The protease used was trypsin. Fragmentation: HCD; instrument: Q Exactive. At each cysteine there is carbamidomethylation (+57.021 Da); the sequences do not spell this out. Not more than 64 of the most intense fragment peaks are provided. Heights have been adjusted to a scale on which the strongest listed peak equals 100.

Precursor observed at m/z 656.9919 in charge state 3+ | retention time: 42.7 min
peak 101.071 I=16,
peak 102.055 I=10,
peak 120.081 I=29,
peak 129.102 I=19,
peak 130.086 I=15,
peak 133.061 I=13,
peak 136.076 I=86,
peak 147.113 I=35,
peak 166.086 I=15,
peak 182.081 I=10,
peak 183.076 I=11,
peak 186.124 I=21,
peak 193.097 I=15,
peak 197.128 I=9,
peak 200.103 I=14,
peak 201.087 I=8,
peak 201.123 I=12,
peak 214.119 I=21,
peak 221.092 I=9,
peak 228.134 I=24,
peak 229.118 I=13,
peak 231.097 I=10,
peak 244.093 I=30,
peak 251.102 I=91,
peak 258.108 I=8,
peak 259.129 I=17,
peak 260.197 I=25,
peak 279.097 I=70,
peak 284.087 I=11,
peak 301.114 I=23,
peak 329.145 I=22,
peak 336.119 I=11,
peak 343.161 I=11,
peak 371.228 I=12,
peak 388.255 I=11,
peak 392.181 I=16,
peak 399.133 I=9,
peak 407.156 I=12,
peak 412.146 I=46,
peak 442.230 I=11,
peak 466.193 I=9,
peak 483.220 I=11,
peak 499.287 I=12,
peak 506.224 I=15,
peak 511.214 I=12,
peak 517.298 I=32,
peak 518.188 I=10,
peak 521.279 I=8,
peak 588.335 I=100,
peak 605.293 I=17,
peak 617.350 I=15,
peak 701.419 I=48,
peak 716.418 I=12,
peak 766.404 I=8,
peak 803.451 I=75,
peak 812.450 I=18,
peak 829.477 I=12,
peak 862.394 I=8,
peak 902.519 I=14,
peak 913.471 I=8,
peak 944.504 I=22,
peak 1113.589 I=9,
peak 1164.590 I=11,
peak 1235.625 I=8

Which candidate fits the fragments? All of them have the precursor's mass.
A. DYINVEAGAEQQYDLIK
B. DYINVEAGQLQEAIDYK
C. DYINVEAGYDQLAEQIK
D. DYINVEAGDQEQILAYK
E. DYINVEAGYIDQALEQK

Answer: C

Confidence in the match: near certain, 99%
Fragment ions: 101.071 is imm. Q; 102.055 is imm. E; 129.102 is y1-H2O; 130.086 is y1-NH3; 136.076 is imm. Y; 147.113 is y1; 183.076 is internal-EA-H2O; 186.124 is internal-NV-CO; 193.097 is internal-GY-CO; 201.087 is internal-EA; 201.123 is internal-VE-CO; 214.119 is internal-NV; 221.092 is internal-GY; 228.134 is internal-IN; 229.118 is internal-VE; 244.093 is internal-DQ; 251.102 is a2; 258.108 is internal-EQ; 260.197 is y2; 279.097 is b2; 329.145 is internal-AEQ; 336.119 is internal-GYD; 343.161 is internal-NVE; 371.228 is y3-NH3; 388.255 is y3; 392.181 is b3; 407.156 is internal-YDQ; 442.230 is internal-QLAE; 499.287 is y4-H2O; 506.224 is b4; 517.298 is y4; 588.335 is y5; 605.293 is b5; 701.419 is y6; 812.450 is y7-NH3; 829.477 is y7; 862.394 is b8; 944.504 is y8; 1164.590 is y10; 1235.625 is y11